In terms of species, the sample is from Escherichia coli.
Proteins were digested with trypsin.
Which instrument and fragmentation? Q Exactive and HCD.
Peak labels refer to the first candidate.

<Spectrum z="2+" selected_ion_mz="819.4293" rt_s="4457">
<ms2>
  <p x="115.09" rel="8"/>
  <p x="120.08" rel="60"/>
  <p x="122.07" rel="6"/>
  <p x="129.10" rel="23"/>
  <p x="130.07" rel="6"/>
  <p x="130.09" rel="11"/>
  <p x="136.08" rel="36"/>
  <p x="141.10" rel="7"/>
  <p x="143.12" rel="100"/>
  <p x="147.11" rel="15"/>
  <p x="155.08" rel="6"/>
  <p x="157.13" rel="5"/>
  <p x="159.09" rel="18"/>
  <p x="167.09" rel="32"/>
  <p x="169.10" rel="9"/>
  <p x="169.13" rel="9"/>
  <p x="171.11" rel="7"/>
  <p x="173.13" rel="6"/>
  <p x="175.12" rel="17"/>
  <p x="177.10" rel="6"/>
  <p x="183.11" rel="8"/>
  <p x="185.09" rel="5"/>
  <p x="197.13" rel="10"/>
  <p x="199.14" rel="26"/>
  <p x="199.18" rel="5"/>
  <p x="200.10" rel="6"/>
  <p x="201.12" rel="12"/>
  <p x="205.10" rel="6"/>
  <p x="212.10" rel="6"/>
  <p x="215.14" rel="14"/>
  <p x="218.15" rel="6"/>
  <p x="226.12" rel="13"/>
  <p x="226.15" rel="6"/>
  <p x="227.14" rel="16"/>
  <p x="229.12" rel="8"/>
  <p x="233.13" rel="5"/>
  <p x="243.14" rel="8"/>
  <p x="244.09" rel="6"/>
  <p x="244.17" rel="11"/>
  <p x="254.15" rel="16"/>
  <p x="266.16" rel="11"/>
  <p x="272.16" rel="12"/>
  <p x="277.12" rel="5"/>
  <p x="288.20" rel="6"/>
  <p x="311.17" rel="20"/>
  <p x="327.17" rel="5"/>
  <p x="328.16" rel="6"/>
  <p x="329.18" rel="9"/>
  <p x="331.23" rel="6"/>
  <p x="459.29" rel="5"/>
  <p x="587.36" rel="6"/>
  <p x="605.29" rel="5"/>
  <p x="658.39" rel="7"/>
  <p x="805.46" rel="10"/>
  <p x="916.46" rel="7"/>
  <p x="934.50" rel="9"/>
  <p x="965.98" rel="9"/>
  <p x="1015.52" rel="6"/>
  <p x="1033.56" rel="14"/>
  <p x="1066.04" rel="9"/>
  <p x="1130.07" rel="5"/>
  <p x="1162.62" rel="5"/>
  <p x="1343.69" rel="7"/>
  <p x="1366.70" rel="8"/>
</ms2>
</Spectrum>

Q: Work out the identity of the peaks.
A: 147.11 y1 +K; 218.15 y2 +A; 331.23 y3 +L; 459.29 y4 +Q; 587.36 y5 +Q; 658.39 y6 +A; 805.46 y7 +F; 934.50 y8 +E; 1033.56 y9 +V; 1162.62 y10 +E; 1366.70 y12 +GF; 171.11 b1 +[Carbamidomethyl]-L; 272.16 b2 +T; 329.18 b3 +G; 605.29 b5 +FE; 129.10 y1-H2O; 130.09 y1-NH3; 201.12 y2-NH3; 254.15 b2-H2O; 311.17 b3-H2O; 143.12 a1; 244.17 a2; 177.10 int GF-CO; 200.10 int AQ; 205.10 int GF; 229.12 int EV; 277.12 int FE; 328.16 int AQQ; 120.08 F immonium

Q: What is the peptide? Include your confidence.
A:
1. [Carbamidomethyl]-LTGFEVEFAQQLAK - 0.85
2. other - 0.15

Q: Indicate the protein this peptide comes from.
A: L-cystine-binding protein TcyJ (tcyJ, P0AEM9), residues 63 to 76.